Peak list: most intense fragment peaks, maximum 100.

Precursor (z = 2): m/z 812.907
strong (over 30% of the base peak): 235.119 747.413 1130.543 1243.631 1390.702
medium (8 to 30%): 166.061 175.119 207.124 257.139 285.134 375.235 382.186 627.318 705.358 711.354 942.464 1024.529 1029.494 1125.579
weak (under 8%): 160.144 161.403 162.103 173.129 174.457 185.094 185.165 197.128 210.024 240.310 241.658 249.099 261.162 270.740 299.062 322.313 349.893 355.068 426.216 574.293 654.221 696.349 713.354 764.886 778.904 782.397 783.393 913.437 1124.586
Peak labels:
m/z 175.119: y1
m/z 207.124: a2
m/z 235.119: b2
m/z 257.139: internal HF-CO
m/z 261.162: internal FI
m/z 285.134: internal HF
m/z 375.235: y3
m/z 382.186: b3
m/z 627.318: y5
m/z 942.464: y8
m/z 1029.494: y9
m/z 1130.543: y10
m/z 1243.631: y11
m/z 1390.702: y12
Sequence: PHFITSSVEHDSIR
How sure: high
Modified residues: none; Molecular formula: C71H109N21O23; Calculated mass: 1623.8005 Da; Share of listed intensity explained: 60%; Backbone bonds with an ion: 8 of 13; Residues the ladder does not order: P1-H2, S7-E9, H10-D11, S12-I13

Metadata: The sample originates from Homo sapiens. Experimental condition: strain: HEK-293; material: cells; method: Q Exactive shotgun LC-MS/MS. The protease here was trypsin. The experiment used HCD for fragmentation.